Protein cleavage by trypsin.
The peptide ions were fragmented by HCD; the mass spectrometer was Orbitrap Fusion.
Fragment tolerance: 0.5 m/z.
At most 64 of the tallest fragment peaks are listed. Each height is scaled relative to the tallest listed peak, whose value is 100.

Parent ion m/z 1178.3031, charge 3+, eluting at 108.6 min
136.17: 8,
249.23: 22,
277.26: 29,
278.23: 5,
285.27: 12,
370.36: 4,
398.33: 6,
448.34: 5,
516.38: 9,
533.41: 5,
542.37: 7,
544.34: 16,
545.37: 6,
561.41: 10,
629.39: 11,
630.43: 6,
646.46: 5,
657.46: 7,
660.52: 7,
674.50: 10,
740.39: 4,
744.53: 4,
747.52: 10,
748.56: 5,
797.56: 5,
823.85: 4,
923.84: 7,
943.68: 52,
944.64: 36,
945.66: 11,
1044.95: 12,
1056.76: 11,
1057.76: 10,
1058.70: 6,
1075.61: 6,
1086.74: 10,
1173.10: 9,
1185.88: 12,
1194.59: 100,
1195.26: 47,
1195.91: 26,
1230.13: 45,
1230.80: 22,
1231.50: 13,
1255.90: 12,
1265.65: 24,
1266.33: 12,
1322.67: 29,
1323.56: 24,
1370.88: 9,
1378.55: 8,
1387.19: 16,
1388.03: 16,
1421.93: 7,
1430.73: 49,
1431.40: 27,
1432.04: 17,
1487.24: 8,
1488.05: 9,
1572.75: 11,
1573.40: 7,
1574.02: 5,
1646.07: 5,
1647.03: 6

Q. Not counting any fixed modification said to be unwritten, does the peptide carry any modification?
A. No, none.

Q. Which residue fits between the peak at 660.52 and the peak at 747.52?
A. Observed 87.00, residue mass 87.03, matched to serine (S).

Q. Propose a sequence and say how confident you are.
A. LYIGNLSENAAPSDLESIFKDAKIPVSGPFLVK (firm, 99%)

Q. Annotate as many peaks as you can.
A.
136.17  Imm-Y
249.23  a2
277.26  b2
533.41  a5
544.34  b5-NH3
545.37  b5-NH3 isotope
561.41  b5
646.46  a6
657.46  b6-NH3
660.52  y6
674.50  b6
744.53  b7-NH3
747.52  y7
748.56  y7 isotope
823.85  y15(2+)
923.84  y17(2+)
943.68  y9
1044.95  y19(2+)
1056.76  y10
1075.61  b10
1086.74  y31(3+)
1194.59  y22(2+)
1230.13  y23(2+)
1255.90  y12
1265.65  y24(2+)
1322.67  y25(2+)
1370.88  y13
1387.19  y26(2+)
1430.73  y27(2+)
1487.24  y28(2+)
1572.75  y30(2+)
1646.07  y15
1647.03  y15 isotope

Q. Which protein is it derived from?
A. Insulin-like growth factor 2 mRNA-binding protein 3 (IGF2BP3, O00425), residues 4 to 36.

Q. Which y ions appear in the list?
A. y6, y7, y9, y10, y12, y13, y15, y17, y19, y22, y23, y24, y25, y26, y27, y28, y30 and y31.